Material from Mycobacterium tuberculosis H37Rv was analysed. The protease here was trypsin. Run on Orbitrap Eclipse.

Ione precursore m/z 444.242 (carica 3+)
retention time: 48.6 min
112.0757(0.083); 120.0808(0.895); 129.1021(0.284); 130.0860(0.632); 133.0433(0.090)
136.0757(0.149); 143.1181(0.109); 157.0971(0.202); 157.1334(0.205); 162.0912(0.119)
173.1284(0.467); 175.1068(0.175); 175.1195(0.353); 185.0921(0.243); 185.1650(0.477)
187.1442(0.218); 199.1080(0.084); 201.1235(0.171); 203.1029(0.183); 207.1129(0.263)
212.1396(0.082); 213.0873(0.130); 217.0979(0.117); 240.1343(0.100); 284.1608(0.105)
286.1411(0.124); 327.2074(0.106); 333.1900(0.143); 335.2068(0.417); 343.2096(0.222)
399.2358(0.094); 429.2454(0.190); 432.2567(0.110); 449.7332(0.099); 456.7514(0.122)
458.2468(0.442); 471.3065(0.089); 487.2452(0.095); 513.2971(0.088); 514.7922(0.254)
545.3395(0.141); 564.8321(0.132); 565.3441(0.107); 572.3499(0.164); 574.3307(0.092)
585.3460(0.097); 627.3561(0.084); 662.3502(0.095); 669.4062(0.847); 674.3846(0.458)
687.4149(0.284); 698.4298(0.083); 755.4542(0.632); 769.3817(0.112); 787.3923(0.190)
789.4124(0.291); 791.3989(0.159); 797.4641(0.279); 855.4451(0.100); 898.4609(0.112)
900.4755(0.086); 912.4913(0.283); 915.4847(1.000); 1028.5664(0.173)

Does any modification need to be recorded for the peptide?
The answer is no.

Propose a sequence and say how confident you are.
FSALDGAPTKPAR (99%)

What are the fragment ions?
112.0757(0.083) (?); 120.0808(0.895) (F immonium); 129.1021(0.284) (?); 130.0860(0.632) (?); 133.0433(0.090) (?)
136.0757(0.149) (?); 143.1181(0.109) (?); 157.0971(0.202) (?); 157.1334(0.205) (?); 162.0912(0.119) (?)
173.1284(0.467) (?); 175.1068(0.175) (?); 175.1195(0.353) (y1); 185.0921(0.243) (?); 185.1650(0.477) (?)
187.1442(0.218) (?); 199.1080(0.084) (?); 201.1235(0.171) (?); 203.1029(0.183) (?); 207.1129(0.263) (a2)
212.1396(0.082) (?); 213.0873(0.130) (?); 217.0979(0.117) (b2-H2O); 240.1343(0.100) (?); 284.1608(0.105) (?)
286.1411(0.124) (LDG internal); 327.2074(0.106) (?); 333.1900(0.143) (?); 335.2068(0.417) (y6^2); 343.2096(0.222) (y3)
399.2358(0.094) (y8^2); 429.2454(0.190) (?); 432.2567(0.110) (?); 449.7332(0.099) (?); 456.7514(0.122) (y9^2)
458.2468(0.442) (?); 471.3065(0.089) (y4); 487.2452(0.095) (?); 513.2971(0.088) (y10^2); 514.7922(0.254) (?)
545.3395(0.141) (?); 564.8321(0.132) (?); 565.3441(0.107) (?); 572.3499(0.164) (y5); 574.3307(0.092) (?)
585.3460(0.097) (?); 627.3561(0.084) (?); 662.3502(0.095) (?); 669.4062(0.847) (y6); 674.3846(0.458) (?)
687.4149(0.284) (?); 698.4298(0.083) (?); 755.4542(0.632) (?); 769.3817(0.112) (?); 787.3923(0.190) (?)
789.4124(0.291) (?); 791.3989(0.159) (?); 797.4641(0.279) (y8); 855.4451(0.100) (?); 898.4609(0.112) (?)
900.4755(0.086) (?); 912.4913(0.283) (y9); 915.4847(1.000) (?); 1028.5664(0.173) (?)
Probably mixed in: TTVIC[Carbamidomethyl]GLRPGQK/3 at m/z 443.92, with 203.1029 [b2], 429.2454 [y4], 585.3460 [y5], 698.4298 [y6], 755.4542 [y7], 915.4847 [y8], 1028.5664 [y9]